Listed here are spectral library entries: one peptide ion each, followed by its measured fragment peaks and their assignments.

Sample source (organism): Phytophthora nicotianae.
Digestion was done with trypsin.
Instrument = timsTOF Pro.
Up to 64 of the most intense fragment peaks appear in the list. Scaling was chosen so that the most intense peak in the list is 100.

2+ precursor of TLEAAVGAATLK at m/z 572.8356
220.928 1
243.152 2
290.089 1
299.162 2
314.172 2 int LEA
325.187 1
326.563 1
339.217 1
342.215 4
344.184 3 b3
345.183 1
354.179 1
361.245 3 y3
369.215 1
397.214 2 b4-H2O
400.220 1
415.232 4
432.281 4 y4
438.207 1
440.251 2
441.248 5
443.216 2
454.234 3
458.267 4
467.246 1
471.276 1
485.300 5 y5-H2O
497.255 2
503.333 4
509.245 2
513.303 2 y11-H2O++
524.286 1
540.306 2
542.323 2 y6-H2O
560.339 33 y6
567.342 3
584.346 2
600.293 3
638.353 2
642.393 3 y7-NH3
653.348 3
659.315 3
659.410 29 y7
659.534 1
668.401 2
686.404 1
712.397 2
730.449 44 y8
766.402 2 b9-H2O
784.485 1
801.484 41 y9
804.411 1
833.467 1
912.519 4 y10-H2O
930.533 100 y10
935.494 3
962.509 1
1043.600 1 y11
1053.620 1
Conf.: 0.99